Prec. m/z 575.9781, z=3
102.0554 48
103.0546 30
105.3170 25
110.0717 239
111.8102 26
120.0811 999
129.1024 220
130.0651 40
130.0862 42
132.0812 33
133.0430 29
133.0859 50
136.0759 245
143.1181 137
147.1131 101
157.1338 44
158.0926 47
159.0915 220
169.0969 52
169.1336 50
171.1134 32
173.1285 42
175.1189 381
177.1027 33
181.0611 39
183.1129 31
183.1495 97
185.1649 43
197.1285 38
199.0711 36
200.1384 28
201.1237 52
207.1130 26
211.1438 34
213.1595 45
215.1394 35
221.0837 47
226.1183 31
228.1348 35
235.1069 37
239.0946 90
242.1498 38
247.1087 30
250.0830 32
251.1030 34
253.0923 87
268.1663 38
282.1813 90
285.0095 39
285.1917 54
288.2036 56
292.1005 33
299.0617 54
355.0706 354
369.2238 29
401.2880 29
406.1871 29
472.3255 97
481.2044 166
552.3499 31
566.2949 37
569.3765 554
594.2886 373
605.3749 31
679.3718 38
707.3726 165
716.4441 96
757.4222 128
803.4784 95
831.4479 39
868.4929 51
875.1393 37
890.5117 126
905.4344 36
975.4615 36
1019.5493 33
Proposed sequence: HDVELLESSFPAILR
Confidence in the match: 0.99
Alternative assignments: n/a
Precursor error: +1.6 ppm
Explained intensity: 56%
Bonds covered: 12 of 14
Protein match: Aspartate beta-hydroxylase domain-containing protein 1 (ASPHD1, Q5U4P2)
Position in protein: 208-222
Species: Homo sapiens
Measured neutral mass: 1724.912 Da
Interpreted peaks:
mz,ion
120.0811,immonium F
569.3765,y5
175.1189,y1
594.2886,b5
110.0717,immonium H
481.2044,b4
707.3726,b6
890.5117,y8
472.3255,y4
716.4441,y6
803.4784,y7
282.1813,PAI internal
253.0923,b2
288.2036,y2
285.1917,y5^2+
169.0969,PA internal
102.0554,immonium E
158.0926,y1-NH3
679.3718,y12-NH3^2+
566.2949,a5
235.1069,SF internal
905.4344,b8-H2O
1019.5493,y9
552.3499,y5-NH3
401.2880,y3
207.1130,SF-CO internal

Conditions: The sample: material: SDS-PAGE gel band of immunoprecipitate; treatment: immunoprecipitation with monoclonal antibody; extract: antibody pull-down, in-gel digest. Cleaved with trypsin. Fragmentation used: HCD.